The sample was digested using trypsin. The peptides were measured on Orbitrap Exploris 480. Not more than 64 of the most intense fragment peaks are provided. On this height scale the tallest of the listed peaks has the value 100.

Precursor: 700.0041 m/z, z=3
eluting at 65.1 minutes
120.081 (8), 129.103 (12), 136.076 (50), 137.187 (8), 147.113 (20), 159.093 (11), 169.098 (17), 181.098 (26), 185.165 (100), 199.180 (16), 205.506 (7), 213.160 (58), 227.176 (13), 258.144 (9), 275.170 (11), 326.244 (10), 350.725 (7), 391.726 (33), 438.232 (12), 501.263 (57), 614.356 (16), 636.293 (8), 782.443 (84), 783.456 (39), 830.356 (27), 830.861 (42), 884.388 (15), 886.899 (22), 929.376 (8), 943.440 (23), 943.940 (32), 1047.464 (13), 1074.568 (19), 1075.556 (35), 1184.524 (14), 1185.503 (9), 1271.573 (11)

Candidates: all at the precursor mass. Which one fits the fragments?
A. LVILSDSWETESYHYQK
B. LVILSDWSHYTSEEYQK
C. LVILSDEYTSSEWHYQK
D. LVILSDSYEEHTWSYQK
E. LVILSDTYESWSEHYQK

B
Matching the b and y ions to the spectrum gives 9 for A, 12 for B, 8 for C, 8 for D and 8 for E.

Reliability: good, 90%
Identified fragments: a2 at 185.165; b2 at 213.160; Imm-Y at 136.076; y13 2+ iso1 at 830.861; y15 2+ iso1 at 943.940; y13 2+ at 830.356; y15 2+ at 943.440; y14 2+ at 886.899; y1 at 147.113; int IL-CO at 199.180; y7 at 884.388; y9 at 1184.524; int IL at 227.176; y8 at 1047.464; y1-H2O at 129.103; y3 at 438.232; y2 at 275.170; y10 at 1271.573; Imm-W at 159.093; b3 at 326.244; y2-NH3 at 258.144